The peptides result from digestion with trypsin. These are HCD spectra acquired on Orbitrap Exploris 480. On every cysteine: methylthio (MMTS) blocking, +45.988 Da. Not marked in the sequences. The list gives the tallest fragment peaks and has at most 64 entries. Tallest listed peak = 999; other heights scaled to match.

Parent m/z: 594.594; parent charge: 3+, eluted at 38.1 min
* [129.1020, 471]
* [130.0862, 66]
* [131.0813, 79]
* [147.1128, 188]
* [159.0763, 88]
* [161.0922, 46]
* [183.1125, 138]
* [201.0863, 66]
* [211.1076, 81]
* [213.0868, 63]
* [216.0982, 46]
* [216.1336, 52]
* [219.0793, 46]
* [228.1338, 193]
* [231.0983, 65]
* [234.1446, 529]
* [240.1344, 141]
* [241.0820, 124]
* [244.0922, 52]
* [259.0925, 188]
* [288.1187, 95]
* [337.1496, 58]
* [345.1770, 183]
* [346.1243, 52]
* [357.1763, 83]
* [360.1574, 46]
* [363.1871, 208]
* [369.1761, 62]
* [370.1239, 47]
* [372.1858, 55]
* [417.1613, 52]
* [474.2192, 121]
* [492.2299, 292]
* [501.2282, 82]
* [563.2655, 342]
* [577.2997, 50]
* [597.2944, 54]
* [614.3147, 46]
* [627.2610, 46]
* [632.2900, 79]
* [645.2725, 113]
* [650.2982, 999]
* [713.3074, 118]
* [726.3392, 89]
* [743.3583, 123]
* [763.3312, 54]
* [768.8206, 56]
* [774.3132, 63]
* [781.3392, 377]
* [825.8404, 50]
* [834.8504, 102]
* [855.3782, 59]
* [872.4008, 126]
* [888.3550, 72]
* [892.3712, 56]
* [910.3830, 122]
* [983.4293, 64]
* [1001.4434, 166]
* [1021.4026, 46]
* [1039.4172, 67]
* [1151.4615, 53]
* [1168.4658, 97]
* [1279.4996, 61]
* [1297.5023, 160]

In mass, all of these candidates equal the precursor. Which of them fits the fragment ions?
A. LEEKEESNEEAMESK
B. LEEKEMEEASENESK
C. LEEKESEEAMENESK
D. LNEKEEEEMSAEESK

D, that is, LNEKEEEEMSAEESK. b and y ions matched: 4 for A, 4 for B, 4 for C and 21 for D.

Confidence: firm
Fragment annotation:
147.1128 → y1
234.1446 → y2
363.1871 → y3
492.2299 → y4
563.2655 → y5
650.2982 → y6
781.3392 → y7
910.3830 → y8
1039.4172 → y9
1168.4658 → y10
1297.5023 → y11
713.3074 → y12^2
834.8504 → y14^2
228.1338 → b2
357.1763 → b3
614.3147 → b5
743.3583 → b6
372.1858 → b6^2
872.4008 → b7
1001.4434 → b8
501.2282 → b8^2
129.1020 → y1-H2O
130.0862 → y1-NH3
216.1336 → y2-H2O
345.1770 → y3-H2O
474.2192 → y4-H2O
632.2900 → y6-H2O
763.3312 → y7-H2O
892.3712 → y8-H2O
1279.4996 → y11-H2O
768.8206 → y13-H2O^2
825.8404 → y14-H2O^2
211.1076 → b2-NH3
597.2944 → b5-NH3
855.3782 → b7-NH3
983.4293 → b8-H2O
131.0813 → internal-SA-CO
159.0763 → internal-SA
201.0863 → internal-AE
216.0982 → internal-NE-CO
219.0793 → internal-MS
231.0983 → internal-EE-CO
241.0820 → internal-EE-H2O
244.0922 → internal-NE
259.0925 → internal-EE
288.1187 → internal-SAE
346.1243 → internal-EES
417.1613 → internal-SAEE